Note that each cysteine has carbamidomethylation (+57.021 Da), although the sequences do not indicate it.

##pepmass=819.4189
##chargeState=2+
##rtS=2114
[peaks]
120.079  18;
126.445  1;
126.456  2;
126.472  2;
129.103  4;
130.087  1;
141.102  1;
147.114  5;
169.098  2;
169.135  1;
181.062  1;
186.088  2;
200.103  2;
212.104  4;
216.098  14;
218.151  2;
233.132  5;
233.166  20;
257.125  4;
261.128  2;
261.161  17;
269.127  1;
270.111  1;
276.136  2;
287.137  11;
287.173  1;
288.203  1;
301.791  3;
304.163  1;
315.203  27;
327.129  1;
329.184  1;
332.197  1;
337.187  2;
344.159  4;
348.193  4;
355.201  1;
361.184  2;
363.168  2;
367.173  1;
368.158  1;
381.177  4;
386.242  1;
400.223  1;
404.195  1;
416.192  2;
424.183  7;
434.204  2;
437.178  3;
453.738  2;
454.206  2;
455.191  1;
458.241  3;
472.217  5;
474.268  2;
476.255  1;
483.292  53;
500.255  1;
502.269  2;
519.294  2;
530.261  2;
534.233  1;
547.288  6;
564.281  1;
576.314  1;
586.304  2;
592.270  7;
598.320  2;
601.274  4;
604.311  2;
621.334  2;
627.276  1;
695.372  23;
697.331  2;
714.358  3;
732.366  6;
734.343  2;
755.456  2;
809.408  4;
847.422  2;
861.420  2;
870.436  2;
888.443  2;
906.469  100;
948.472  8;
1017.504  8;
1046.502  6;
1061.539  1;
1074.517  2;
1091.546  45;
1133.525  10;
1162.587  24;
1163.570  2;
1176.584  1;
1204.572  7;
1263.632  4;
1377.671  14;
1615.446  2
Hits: {"FLSQAGQPNPDPAPAK": "confident"}
Modifications: none; Formula: C73H112N20O23; Matched intensity: 80%; Bonds covered: 14 of 15; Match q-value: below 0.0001; Protein match: protein disulfide-isomerase (SMACR_01494, A0A8S8ZG83); Location: 240-255; Organism: Sordaria macrospora; Observed mass: 1636.823 Da; Order not fixed by the main ion series: F1-L2
Fragment matches:
120.079 → imm. F
129.103 → y_1-18
130.087 → y_1-17
141.102 → PA-28 internal
147.114 → y_1
169.098 → PA internal
186.088 → GQ internal
200.103 → QA internal
212.104 → PN internal
216.098 → SQ internal
218.151 → y_2
233.166 → a_2
257.125 → QAG internal
261.161 → b_2
269.127 → SQA-18 internal
287.137 → SQA internal
315.203 → y_3
327.129 → NPD internal
329.184 → LSQ internal
337.187 → PAPA internal
344.159 → SQAG internal
348.193 → b_3
381.177 → PDPA internal
386.242 → y_4
424.183 → PNPD internal
453.738 → y_9^2
458.241 → b_4-18
476.255 → b_4
483.292 → y_5
519.294 → a_5
530.261 → b_5-17
547.288 → b_5
576.314 → a_6
586.304 → b_6-18
592.270 → PNPDPA internal
598.320 → y_6
604.311 → b_6
695.372 → y_7
714.358 → b_7-18
732.366 → b_7
809.408 → y_8
888.443 → y_9-18
906.469 → y_9
1017.504 → y_10-17
1074.517 → y_11-17
1091.546 → y_11
1162.587 → y_12
1377.671 → y_14

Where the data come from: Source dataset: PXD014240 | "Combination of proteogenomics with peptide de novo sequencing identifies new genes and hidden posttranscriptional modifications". Sample source (organism): Sordaria macrospora. Recorded for this sample: strain: R19027 (wild type); genotype: wild type; genome: PRJNA391581; material: mycelium; time: 7 days; medium: BMM liquid medium; method: trypsin digestion, pH 8. Cleavage enzyme: trypsin.